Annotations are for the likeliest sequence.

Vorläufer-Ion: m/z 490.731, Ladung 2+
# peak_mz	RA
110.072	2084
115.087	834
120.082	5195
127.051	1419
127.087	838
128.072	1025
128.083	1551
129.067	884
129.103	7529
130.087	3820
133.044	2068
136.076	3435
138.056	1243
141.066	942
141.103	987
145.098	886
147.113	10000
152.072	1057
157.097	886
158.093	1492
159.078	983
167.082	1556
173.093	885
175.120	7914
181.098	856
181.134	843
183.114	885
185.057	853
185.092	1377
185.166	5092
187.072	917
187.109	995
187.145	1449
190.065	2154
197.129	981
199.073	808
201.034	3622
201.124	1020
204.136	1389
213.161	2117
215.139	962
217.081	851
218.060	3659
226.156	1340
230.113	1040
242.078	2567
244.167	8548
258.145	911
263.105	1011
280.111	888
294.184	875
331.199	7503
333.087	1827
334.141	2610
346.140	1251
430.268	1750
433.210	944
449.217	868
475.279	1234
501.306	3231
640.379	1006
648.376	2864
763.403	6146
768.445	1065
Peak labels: y1 at 147.113 | y2 at 244.167 | y3 at 331.199 | y4 at 430.268 | y5 at 501.306 | y6 at 648.376 | y7 at 763.403 | b2 at 218.060 | b3 at 333.087 | y1-H2O at 129.103 | y1-NH3 at 130.087 | y2-H2O at 226.156 | a2 at 190.065 | int. SP-CO at 157.097 | int. SP-H2O at 167.082 | int. SP at 185.092 | int. VS at 187.109 | int. AVS at 258.145 | int. DF at 263.105 | int. DFA at 334.141 | int. DFAV at 433.210 | imm. F at 120.082 | imm. C(cam) at 133.044
Shortlist:
* GC[+57.0215]DFAVSPK (prob. 99%)
Modified residues: carbamidomethylation on C2 | Molecular formula: C42H65N11O14S | Calculated mass: 979.4433 Da | Matched intensity: 56% | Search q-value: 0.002 | Protein: Succinyl-CoA:3-ketoacid coenzyme A transferase 1, mitochondrial (OXCT1, P55809) | Observed mass: 979.447 Da | Order taken from the database: G1-C2

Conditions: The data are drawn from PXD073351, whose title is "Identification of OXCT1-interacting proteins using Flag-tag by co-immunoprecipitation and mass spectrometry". The sample was prepared from Homo sapiens. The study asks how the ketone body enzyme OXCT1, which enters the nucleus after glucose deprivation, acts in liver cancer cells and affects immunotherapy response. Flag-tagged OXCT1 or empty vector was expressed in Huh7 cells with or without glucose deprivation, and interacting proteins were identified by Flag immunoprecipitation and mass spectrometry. The sample: strain: Huh7; material: cells; extract: Flag immunoprecipitate, in-gel trypsin digest. The enzyme used for digestion was trypsin. Acquisition details: instrument Q Exactive HF-X, fragmentation HCD.